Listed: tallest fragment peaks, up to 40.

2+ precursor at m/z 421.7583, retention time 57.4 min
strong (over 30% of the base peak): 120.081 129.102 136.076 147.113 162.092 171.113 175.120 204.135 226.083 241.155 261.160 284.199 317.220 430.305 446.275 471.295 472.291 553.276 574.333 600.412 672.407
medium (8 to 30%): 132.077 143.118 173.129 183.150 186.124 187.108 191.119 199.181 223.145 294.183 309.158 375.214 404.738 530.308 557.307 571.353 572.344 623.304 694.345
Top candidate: NQGLLIGK - 0.99
Share of listed intensity explained: 28% | Bonds covered: 5 of 7 | Protein match: Alanine--glyoxylate aminotransferase 2, mitochondrial (CELE_T09B4.8, O02158) | Residues whose order the peaks leave open: N1-Q2, G3-L4
Matched peaks: 147.113 is y1, 204.135 is y2, 317.220 is y3, 430.305 is y4, 600.412 is y6, 129.102 is y1-H2O, 186.124 is y2-H2O, 187.108 is y2-NH3, 226.083 is b2-NH3, 284.199 is int. GLL

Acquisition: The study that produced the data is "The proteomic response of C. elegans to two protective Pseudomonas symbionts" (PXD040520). Sample origin: Caenorhabditis elegans. Sample conditions: material: whole body; genotype: wild type; treatment: Escherichia coli OP50 (control); time: 12 h post L4 (young adult); medium: peptone-free medium plates. Digestion: trypsin. Instrument used: Orbitrap Fusion Lumos. Fragmentation used: HCD.